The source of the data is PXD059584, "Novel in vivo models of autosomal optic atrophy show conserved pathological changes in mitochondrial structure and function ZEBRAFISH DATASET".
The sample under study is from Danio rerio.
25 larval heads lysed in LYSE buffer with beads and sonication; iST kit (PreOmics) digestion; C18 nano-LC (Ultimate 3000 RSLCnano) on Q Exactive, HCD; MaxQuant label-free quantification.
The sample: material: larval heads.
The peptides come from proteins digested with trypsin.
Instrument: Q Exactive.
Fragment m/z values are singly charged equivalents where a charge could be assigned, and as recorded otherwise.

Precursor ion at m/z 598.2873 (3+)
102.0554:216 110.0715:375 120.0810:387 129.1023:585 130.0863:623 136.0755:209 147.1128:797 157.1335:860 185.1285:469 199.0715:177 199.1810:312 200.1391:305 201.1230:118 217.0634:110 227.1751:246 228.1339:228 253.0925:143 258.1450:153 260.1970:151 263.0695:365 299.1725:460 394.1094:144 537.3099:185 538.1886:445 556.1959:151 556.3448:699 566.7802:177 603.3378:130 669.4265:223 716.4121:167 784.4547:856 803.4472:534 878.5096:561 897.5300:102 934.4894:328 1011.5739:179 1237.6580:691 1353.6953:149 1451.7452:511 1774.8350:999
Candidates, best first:
#1 ESSHDPFDLGRYLEK (confidence 0.60)
Interpreted peaks:
ion	m/z
a1	102.0554
immonium H	110.0715
immonium F	120.0810
y1-18	129.1023
y1-17	130.0863
immonium Y	136.0755
y1	147.1128
b2-18	199.0715
y2-18	258.1450
b5-18	538.1886
b5	556.1959
y7	878.5096
y10	1237.6580